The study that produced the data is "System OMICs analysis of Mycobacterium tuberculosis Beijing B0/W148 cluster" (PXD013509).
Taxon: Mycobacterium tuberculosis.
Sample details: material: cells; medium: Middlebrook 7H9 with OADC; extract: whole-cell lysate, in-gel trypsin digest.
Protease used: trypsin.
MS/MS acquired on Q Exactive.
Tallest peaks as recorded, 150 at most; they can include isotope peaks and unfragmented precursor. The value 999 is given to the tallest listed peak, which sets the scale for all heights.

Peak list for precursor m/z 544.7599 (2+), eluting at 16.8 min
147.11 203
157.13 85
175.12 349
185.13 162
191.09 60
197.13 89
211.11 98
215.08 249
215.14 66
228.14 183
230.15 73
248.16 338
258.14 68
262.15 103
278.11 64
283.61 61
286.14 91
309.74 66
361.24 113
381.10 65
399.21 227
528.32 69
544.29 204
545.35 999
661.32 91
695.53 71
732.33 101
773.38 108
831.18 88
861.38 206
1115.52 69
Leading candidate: VQEAFDHSR
Conf.: 99%
Lower-ranked matches: none
Modifications: none; Molecular formula: C46H69N15O16; Calculated mass: 1087.5047 Da; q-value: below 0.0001; Protein: TetR family transcriptional regulator (ERS027646_04867, A0A655AWH8); Taxon: Mycobacterium tuberculosis
Peak labels: y1 (175.12) | b2-NH3 (211.11) | b2 (228.14) | y2 (262.15) | y3 (399.21) | y5 (661.32) | y6 (732.33) | y7 (861.38)